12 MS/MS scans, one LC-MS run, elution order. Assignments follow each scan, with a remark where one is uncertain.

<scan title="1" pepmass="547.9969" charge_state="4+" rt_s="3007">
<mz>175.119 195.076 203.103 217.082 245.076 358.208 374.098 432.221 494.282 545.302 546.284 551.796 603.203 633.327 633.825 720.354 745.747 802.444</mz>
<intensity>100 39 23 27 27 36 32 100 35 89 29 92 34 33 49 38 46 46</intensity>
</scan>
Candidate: QM(ox)EETDSSYDK(cam)EKLQER
Chance of being right: 50%
Alternative assignments: QM(ox)EETDSSYDKE(cam)KLQER (prob. 10%); QM(ox)EETDSSYDKEK(cam)LQER (prob. 10%)
The doubt is over which residue is modified.
Explained peaks, taking the likeliest candidate:
- 175.12: y1
- 432.22: y3
- 545.30: y4
- 802.44: y6
- 494.28: y7++
- 551.80: y8++
- 633.33: y9++
- 720.35: y11++
- 217.08: internal TD
- 633.83: y9++ M+1

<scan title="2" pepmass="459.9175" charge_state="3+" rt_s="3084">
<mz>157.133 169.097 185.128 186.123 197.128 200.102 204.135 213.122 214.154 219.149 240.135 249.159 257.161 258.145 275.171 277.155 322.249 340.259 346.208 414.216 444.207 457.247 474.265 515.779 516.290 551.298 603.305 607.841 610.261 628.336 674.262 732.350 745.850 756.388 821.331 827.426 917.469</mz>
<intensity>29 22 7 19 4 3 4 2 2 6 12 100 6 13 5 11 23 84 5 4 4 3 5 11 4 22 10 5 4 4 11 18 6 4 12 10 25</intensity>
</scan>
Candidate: YIAIK(cam)EEQAQK
Chance of being right: 70%
Explained peaks:
- 275.17: y2
- 346.21: y3
- 474.27: y4
- 603.31: y5
- 732.35: y6
- 917.47: y7
- 515.78: y8++
- 551.30: y9++
- 607.84: y10++
- 277.16: b2
- 257.16: y2-H2O
- 258.15: y2-NH3
- 249.16: a2
- 157.13: internal IA-CO
- 185.13: internal IA
- 200.10: internal QA
- 444.21: internal K(cam)EE

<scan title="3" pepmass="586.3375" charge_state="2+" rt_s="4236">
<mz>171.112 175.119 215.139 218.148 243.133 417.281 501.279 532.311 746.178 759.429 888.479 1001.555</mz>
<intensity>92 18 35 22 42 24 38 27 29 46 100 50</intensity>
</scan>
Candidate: unknown

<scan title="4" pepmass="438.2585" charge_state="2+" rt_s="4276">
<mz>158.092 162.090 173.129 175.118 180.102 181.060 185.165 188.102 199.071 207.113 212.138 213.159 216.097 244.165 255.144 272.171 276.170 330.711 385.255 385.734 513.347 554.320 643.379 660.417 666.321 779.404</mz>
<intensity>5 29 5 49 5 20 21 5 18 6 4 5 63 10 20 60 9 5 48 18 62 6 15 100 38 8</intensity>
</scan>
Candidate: SQFKLPR
Chance of being right: 99%
Formula: C40H66N12O10
Order not fixed by the main ion series: S1-Q2
Explained peaks:
- 175.12: y1
- 272.17: y2
- 385.26: y3
- 513.35: y4
- 660.42: y5
- 330.71: y5++
- 216.10: b2
- 158.09: y1-NH3
- 255.14: y2-NH3
- 199.07: b2-NH3
- 188.10: a2
- 276.17: internal FK

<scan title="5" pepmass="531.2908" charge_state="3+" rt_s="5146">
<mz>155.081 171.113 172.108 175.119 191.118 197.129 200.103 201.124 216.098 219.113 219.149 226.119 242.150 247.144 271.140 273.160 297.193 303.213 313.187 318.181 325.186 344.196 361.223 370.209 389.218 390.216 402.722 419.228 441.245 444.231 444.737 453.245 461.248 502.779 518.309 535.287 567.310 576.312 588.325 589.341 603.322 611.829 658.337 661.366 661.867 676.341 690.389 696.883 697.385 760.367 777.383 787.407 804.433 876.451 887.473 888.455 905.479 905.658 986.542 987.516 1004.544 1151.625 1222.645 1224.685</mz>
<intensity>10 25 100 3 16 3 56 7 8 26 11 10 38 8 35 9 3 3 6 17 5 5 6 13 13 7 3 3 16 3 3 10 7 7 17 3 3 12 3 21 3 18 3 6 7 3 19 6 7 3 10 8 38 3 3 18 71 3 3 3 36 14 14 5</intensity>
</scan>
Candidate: (cam)-AAAVAFVTNTASQRK
Chance of being right: 75%
Explained peaks:
- 303.21: y2
- 518.31: y4
- 589.34: y5
- 690.39: y6
- 804.43: y7
- 402.72: y7++
- 905.48: y8
- 453.25: y8++
- 1004.54: y9
- 502.78: y9++
- 1151.63: y10
- 576.31: y10++
- 1222.65: y11
- 611.83: y11++
- 661.37: y12++
- 696.88: y13++
- 200.10: b2
- 271.14: b3
- 370.21: b4
- 441.25: b5
- 787.41: y7-NH3
- 887.47: y8-H2O
- 888.46: y8-NH3
- 986.54: y9-H2O
- 987.52: y9-NH3
- 567.31: y10-H2O++
- 603.32: y11-NH3++
- 172.11: a2
- 171.11: internal AV
- 191.12: internal AF-CO
- 201.12: internal VT
- 216.10: internal TN
- 219.11: internal AF
- 219.15: internal FV-CO
- 242.15: internal AAV
- 247.14: internal FV
- 313.19: internal AAVA
- 318.18: internal VAF
- 389.22: internal AVAF
- 419.23: internal AFVT
- 661.87: y12++ M+1
- 697.39: y13++ M+1

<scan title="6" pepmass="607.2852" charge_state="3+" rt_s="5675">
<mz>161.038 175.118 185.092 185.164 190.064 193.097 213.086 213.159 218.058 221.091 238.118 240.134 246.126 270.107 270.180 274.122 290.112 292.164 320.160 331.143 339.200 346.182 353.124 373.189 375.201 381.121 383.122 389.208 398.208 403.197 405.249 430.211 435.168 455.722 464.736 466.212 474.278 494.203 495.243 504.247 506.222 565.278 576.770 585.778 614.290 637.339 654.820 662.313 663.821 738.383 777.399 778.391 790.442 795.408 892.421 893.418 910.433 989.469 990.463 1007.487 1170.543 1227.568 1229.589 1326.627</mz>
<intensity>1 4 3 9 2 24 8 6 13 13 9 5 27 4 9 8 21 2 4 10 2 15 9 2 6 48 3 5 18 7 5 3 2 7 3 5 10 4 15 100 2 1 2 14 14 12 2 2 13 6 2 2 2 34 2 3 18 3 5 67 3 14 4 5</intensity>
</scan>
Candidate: no peptide assigned

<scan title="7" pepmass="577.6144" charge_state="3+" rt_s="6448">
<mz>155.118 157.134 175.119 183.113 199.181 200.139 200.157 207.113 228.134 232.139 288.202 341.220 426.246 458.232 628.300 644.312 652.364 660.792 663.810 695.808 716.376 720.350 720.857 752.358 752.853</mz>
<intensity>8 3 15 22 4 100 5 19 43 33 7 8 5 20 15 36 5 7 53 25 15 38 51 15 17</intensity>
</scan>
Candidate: NLQAAGMERDWPEGR selected as M+1
Chance of being right: 50%
Alternative assignments: AKFEGHDC(cam)IGVDLNR (prob. 10%)
More than one peptide fits the precursor and some of the fragments.
Explained peaks, taking the likeliest candidate:
- 175.12: y1
- 232.14: y2
- 458.23: y4
- 644.31: y5
- 228.13: b2
- 200.14: a2

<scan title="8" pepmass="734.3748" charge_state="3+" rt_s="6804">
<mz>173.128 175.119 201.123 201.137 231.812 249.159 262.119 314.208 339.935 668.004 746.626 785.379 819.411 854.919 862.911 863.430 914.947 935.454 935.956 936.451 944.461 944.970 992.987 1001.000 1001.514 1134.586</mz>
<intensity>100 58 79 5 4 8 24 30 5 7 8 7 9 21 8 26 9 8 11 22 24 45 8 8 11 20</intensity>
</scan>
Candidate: unidentified

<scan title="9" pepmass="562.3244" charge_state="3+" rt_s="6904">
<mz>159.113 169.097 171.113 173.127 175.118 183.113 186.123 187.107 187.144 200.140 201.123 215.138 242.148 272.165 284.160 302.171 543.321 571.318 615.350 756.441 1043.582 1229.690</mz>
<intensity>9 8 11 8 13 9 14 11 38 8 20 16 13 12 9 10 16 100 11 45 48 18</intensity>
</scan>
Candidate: AAVTLSVSTVK(cam)PLGER
Chance of being right: 40%
Explained peaks:
- 175.12: y1
- 571.32: y5
- 756.44: y6
- 1043.58: y9
- 1229.69: y11
- 615.35: y11++
- 242.15: b3
- 543.32: b6
- 159.11: internal SV-CO
- 169.10: internal SV-H2O
- 171.11: internal AV
- 173.13: internal VT-CO
- 183.11: internal VT-H2O
- 187.11: internal SV
- 187.14: internal TL-CO
- 201.12: internal VT
- 215.14: internal TL
- 284.16: internal TLS-H2O
- 302.17: internal TLS

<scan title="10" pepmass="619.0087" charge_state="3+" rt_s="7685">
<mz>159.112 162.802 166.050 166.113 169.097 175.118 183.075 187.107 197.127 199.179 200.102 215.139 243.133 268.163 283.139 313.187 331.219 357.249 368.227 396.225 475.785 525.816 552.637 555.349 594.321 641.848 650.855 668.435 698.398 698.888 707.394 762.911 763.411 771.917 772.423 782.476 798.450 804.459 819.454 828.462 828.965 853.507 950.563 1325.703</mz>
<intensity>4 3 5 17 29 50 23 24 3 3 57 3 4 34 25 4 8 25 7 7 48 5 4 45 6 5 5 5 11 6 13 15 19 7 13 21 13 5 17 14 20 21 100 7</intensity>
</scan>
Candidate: unknown

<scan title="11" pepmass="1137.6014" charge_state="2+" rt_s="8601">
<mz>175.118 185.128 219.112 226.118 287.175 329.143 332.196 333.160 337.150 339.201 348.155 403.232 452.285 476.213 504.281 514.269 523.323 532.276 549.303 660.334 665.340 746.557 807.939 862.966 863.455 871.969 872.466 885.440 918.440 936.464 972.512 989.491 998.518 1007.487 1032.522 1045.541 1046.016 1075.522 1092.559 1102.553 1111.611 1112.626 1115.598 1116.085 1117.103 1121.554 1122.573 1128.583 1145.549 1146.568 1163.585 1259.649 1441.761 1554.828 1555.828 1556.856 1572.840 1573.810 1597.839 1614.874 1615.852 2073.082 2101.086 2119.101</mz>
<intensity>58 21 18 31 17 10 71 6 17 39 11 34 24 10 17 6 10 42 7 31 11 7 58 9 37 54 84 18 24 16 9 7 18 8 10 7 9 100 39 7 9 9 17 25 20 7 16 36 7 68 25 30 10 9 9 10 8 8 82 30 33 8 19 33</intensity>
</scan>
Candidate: ALFAEQPQLIAPGGNAYTSR(me)R
Chance of being right: 55%
Explained peaks:
- 175.12: y1
- 1092.56: y10
- 1163.59: y11
- 1614.87: y15
- 807.94: y15++
- 871.97: y16++
- 1045.54: y19++
- 185.13: b2
- 332.20: b3
- 403.23: b4
- 532.28: b5
- 660.33: b6
- 885.44: b8
- 998.52: b9
- 1111.61: b10
- 863.46: y7-H2O
- 1075.52: y10-NH3
- 1146.57: y11-NH3
- 1259.65: y12-NH3
- 1597.84: y15-NH3
- 862.97: y16-H2O++
- 2073.08: y19-NH3
- 514.27: b5-H2O
- 504.28: a5
- 1128.58: precursor-H2O++
- 219.11: internal FA
- 226.12: internal QP
- 329.14: internal AEQ
- 339.20: internal PQL
- 348.16: internal FAE
- 452.29: internal PQLI
- 476.21: internal FAEQ
- 523.32: internal PQLIA
- 872.47: y16++ M+1

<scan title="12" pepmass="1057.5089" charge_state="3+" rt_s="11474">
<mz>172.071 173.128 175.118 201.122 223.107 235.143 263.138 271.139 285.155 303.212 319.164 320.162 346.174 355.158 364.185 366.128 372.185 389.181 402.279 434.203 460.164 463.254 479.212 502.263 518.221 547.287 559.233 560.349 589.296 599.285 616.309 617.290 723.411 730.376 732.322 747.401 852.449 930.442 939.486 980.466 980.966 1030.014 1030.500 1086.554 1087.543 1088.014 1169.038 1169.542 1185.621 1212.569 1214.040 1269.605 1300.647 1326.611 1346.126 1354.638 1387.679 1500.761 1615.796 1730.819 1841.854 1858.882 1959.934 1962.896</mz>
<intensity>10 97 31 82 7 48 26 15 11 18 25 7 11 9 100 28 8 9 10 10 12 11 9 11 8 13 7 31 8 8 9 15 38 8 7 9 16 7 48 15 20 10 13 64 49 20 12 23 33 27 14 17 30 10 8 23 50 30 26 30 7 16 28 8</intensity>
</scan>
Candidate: SIYVGNLSYDVTQ(deam)DDLSEVFAEYGTVKR selected as M+1
Chance of being right: 45%
Alternative assignments: SIYVGN(deam)LSYDVTQDDLSEVFAEYGTVKR selected as M+1 (prob. 30%); SIYVGNLSYDVTQDDLSEVFAEYGTVKR selected as M+2 (prob. 10%)
The 1 Da shift has two readings: isotope or deamidation.
Explained peaks, taking the likeliest candidate:
- 175.12: y1
- 303.21: y2
- 402.28: y3
- 560.35: y5
- 723.41: y6
- 852.45: y7
- 201.12: b2
- 364.19: b3
- 463.25: b4
- 747.40: b7
- 346.17: b3-H2O
- 502.26: b5-H2O
- 616.31: b6-H2O
- 617.29: b6-NH3
- 730.38: b7-NH3
- 980.47: b9-NH3
- 173.13: a2
- 271.14: internal VGN
- 285.16: internal GNL
- 320.16: internal YVG
- 366.13: internal SYD
- 372.19: internal GNLS
- 434.20: internal YVGN
- 479.21: internal LSYD

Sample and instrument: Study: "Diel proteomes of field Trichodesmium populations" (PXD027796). The sample: organism: Trichodesmium; material: colonies of mixed morphology; setting: open ocean surface, subtropical Atlantic; extract: SDS protein extract, tryptic digest. Digestion: trypsin. Run on Q Exactive HF.